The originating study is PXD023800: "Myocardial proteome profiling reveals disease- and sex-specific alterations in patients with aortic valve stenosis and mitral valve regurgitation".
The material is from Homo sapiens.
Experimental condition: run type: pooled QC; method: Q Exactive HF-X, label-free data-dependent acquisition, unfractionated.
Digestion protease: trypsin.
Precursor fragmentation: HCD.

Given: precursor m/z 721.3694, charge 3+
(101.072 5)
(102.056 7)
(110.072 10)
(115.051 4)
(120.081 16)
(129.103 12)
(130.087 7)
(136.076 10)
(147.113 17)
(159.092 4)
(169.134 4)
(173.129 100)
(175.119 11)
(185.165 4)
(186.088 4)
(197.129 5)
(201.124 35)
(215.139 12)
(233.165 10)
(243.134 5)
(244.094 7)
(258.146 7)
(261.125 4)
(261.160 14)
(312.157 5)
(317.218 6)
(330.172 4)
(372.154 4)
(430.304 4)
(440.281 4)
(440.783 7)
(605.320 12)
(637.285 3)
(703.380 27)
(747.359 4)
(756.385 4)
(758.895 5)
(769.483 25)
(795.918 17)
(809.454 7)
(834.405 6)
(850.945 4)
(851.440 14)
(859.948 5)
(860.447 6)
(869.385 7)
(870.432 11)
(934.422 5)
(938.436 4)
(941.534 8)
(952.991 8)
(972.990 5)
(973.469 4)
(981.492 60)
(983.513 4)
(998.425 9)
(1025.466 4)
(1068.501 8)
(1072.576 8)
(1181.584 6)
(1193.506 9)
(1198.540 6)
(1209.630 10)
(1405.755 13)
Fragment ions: 147.113 y1 +K, 317.218 y3 +GI, 430.304 y4 +L, 769.483 y7 +PEL, 941.534 y9 +GD, 1072.576 y10 +M, 1209.630 y11 +H, 605.320 y11^2, 1405.755 y13 +PV, 703.380 y13^2, 795.918 y15^2 +GQ, 859.948 y16^2 +Q, 952.991 y18^2 +GE, 981.492 y19^2 +G, 201.124 b2 +SL, 258.146 b3 +G, 129.103 y1-H2O, 130.087 y1-NH3, 758.895 y14-NH3^2, 850.945 y16-H2O^2, 851.440 y16-NH3^2, 173.129 a2, 115.051 internal GG, 169.134 internal PV-CO, 186.088 internal QG, 197.129 internal PV, 215.139 internal EL-CO, 243.134 internal EL, 244.094 internal GGE, 372.154 internal GGEQ, 101.072 Imm-Q, 102.056 Imm-E, 110.072 Imm-H, 860.447 y16^2+i
First choice: SLGGEQGQPVHMGDPELLGIK, 0.99
Modifications: none
Elemental formula: C93H152N26O31S
Theoretical neutral mass: 2161.0838 Da
Mass error: +1.2 ppm
Cleavages seen: 12 of 20
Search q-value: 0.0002
From protein: D-glutamate cyclase, mitochondrial (DGLUCY, Q7Z3D6)
Protein's organism: Homo sapiens
Neutral mass: 2161.086 Da
Cleavage: one end was not made by the enzyme
Stretches of unproven order: S1-L2, G4-E5, G7-Q8, P9-V10, G13-D14, P15-L17, G19-I20